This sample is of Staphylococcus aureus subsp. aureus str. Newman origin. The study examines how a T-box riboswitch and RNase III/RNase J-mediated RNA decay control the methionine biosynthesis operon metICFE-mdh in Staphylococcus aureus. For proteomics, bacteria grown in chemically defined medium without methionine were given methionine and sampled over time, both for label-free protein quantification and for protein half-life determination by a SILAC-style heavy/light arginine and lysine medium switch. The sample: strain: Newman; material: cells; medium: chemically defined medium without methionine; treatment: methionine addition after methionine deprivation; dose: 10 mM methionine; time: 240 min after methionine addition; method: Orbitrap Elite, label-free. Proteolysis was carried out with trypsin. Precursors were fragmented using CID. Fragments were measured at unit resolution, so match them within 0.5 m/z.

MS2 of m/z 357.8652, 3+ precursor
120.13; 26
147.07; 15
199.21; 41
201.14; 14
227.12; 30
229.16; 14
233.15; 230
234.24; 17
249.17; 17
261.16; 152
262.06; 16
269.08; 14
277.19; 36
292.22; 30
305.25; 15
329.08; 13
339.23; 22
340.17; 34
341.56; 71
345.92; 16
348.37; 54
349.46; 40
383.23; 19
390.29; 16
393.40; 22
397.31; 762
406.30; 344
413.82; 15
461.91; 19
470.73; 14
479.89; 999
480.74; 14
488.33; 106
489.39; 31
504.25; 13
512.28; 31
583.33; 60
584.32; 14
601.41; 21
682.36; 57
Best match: IFEVAEHVK
Match confidence: 99%
Monoisotopic mass: 1070.5760 Da; Bond coverage: 5 of 8; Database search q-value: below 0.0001; Protein: Nicotinate phosphoribosyltransferase (nadC, A0A0H3K9A0); Residues: 474-482; Organism: Staphylococcus aureus; Observed mass: 1070.574 Da; Residues the ladder does not order: E6-K9
Fragment annotation: 120.13 imm(F); 233.15 a2+; 261.16 b2+; 292.22 y5++; 341.56 y6++; 397.31 y7-H2O++; 406.30 y7++; 479.89 y8++; 512.28 y4+; 583.33 y5+; 584.32 y5+ isotope; 682.36 y6+